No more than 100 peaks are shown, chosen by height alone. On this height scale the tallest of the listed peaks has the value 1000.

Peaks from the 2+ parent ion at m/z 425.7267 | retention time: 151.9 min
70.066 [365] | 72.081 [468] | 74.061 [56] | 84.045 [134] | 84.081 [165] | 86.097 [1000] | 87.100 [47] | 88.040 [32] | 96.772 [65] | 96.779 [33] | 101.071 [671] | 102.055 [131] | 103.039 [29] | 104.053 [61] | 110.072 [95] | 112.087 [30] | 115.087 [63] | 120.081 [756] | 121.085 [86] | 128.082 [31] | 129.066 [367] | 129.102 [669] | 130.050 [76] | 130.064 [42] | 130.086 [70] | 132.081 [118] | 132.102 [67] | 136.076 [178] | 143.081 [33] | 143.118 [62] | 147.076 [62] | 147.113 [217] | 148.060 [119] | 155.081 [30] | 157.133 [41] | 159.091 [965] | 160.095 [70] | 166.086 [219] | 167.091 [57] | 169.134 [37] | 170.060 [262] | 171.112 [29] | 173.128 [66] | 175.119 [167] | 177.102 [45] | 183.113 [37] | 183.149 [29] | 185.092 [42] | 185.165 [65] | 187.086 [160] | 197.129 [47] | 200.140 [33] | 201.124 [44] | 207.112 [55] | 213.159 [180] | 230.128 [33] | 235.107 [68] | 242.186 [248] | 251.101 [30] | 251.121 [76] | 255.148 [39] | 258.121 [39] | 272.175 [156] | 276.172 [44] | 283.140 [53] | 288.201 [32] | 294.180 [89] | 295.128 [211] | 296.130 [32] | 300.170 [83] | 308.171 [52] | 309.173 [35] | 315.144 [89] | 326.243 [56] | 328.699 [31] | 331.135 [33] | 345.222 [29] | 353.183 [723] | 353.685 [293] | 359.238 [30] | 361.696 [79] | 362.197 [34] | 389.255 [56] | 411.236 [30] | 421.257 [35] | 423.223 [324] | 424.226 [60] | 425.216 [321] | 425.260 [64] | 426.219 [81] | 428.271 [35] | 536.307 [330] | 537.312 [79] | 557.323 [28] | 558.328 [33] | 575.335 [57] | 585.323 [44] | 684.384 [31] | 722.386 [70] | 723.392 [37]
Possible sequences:
1. GAWLKFE, 90%
Mods: none
Monoisotopic mass: 849.4385 Da
Explained intensity: 57%
Measured neutral mass: 849.439 Da
Peptide ends: one end was not made by the enzyme
Order taken from the database: G1-A2
Fragment annotation:
y1 148.060
y2 295.128
y3 423.223
y4 536.307
y5 722.386
y5(2+) 361.696
b2 129.066
b3 315.144
y1-18 130.050
y5-17(2+) 353.183
a2 101.071
internal AW-28 230.128
internal LK 242.186
internal AW 258.121
internal WL-28 272.175
internal KF 276.172
internal WL 300.170
internal LKF 389.255
internal WLKF 575.335
immonium E-18 84.045
immonium K-17 84.081
immonium L/I 86.097
immonium E 102.055
immonium F 120.081
immonium W 159.091
immonium L/I M+1 87.100
immonium F M+1 121.085
immonium W M+1 160.095
y2 M+1 296.130
y5-17(2+) M+1 353.685
y5(2+) M+1 362.197
y3 M+1 424.226
y4 M+1 537.312
y5 M+1 723.392

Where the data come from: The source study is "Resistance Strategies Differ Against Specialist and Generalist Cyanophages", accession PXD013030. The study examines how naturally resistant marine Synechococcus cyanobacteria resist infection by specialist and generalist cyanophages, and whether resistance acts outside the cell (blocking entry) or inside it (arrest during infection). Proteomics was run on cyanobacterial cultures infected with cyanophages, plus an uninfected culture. Sample details: organism: Synechococcus; treatment: cyanophage infection. Proteolysis was carried out with trypsin. Fragment spectra were generated by HCD and measured on Q Exactive.